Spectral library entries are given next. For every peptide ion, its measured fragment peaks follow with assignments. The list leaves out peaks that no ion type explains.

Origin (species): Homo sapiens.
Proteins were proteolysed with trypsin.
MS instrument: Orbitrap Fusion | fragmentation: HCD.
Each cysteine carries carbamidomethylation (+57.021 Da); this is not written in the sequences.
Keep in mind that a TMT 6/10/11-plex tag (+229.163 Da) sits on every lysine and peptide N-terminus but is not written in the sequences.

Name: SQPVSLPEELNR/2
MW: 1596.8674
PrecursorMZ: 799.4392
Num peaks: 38
158.09 8 y1-NH3
175.12 42 y1
197.13 7 int PV
227.10 19 int PE
230.17 79 cleaved tag
272.13 22 y2-NH3
289.16 11 y2
289.21 22 a1
317.20 75 b1
356.15 25 int PEE
402.25 29 y3
417.26 38 a2
427.25 14 b2-H2O
445.26 76 b2
469.23 13 int LPEE
531.28 27 y4
542.31 10 b3
613.39 13 a4
632.34 8 y11-H2O 2+
641.38 23 b4
710.41 15 b5-H2O
728.41 49 b5
740.36 18 y6-NH3
757.38 41 y6
790.44 9 precursor-H2O 2+
790.92 13 precursor-NH3 2+
813.50 13 a6
823.49 14 b6-H2O
841.50 35 b6
870.47 12 y7
957.50 26 y8
1056.55 7 y9
1067.59 8 b8
1136.60 9 y10-NH3
1153.62 100 y10
1196.63 14 b9
1264.65 12 y11-NH3
1281.67 18 y11
ID confidence: 99%

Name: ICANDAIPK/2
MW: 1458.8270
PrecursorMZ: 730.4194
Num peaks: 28
133.04 3 C(cam) immonium
230.17 68 cleaved tag
232.08 1 int CA
301.11 3 int AND
315.26 18 a1
343.25 18 b1
376.27 15 y1
461.14 3 int CAND
473.33 100 y2
503.28 13 b2
546.32 3 a3
574.32 5 b3
586.41 9 y3
657.45 9 y4
660.37 1 a4
688.36 5 b4
721.42 1 precursor-H2O 2+
721.91 4 precursor-NH3 2+
772.47 2 y5
803.39 45 b5
846.43 3 a6
857.41 2 b6-NH3
874.43 38 b6
886.51 2 y6
957.56 2 y7
959.52 7 a7
987.51 23 b7
1117.57 3 y8
ID confidence: 99%

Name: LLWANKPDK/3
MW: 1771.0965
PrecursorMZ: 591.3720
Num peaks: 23
159.09 7 W immonium
230.17 100 cleaved tag
300.17 4 int LW
315.26 20 a1
343.25 30 b1
376.27 44 y1
428.34 4 a2
456.34 25 b2
473.31 4 y4 2+
491.30 4 y2
530.33 9 y5 2+
565.85 12 y6 2+
585.70 5 precursor-NH3 3+
588.35 52 y3
614.42 6 a3
642.41 13 b3
658.89 14 y7 2+
698.92 10 b8 2+
713.45 6 b4
715.43 16 y8 2+
729.42 5 int WANK
827.50 9 b5
1130.69 6 y6
ID confidence: 99%

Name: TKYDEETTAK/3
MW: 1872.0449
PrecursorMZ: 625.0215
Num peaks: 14
136.08 11 Y immonium
230.17 100 cleaved tag
331.22 6 b1
344.75 5 b2 2+
376.27 39 y1
447.31 20 y2
483.79 55 b4 2+
612.83 13 b6 2+
619.02 7 precursor-H2O 3+
649.41 16 y4
663.36 8 b7 2+
778.44 7 y5
907.49 18 y6
1022.52 8 y7
ID confidence: 99%

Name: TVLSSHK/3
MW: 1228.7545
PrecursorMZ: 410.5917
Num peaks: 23
225.10 4 int SH
230.17 63 cleaved tag
257.17 52 y2 2+
291.68 6 y3-H2O 2+
300.69 7 y3 2+
303.22 4 a1
331.22 21 b1
376.27 100 y1
402.29 8 a2
404.59 4 precursor-H2O 3+
412.28 3 b2-H2O
430.29 61 b2
513.33 23 y2
515.37 4 a3
543.37 28 b3
582.35 4 y3-H2O
600.36 15 y3
612.39 12 b4-H2O
630.40 23 b4
687.40 12 y4
689.44 6 a5
699.43 11 b5-H2O
717.43 10 b5
ID confidence: 99%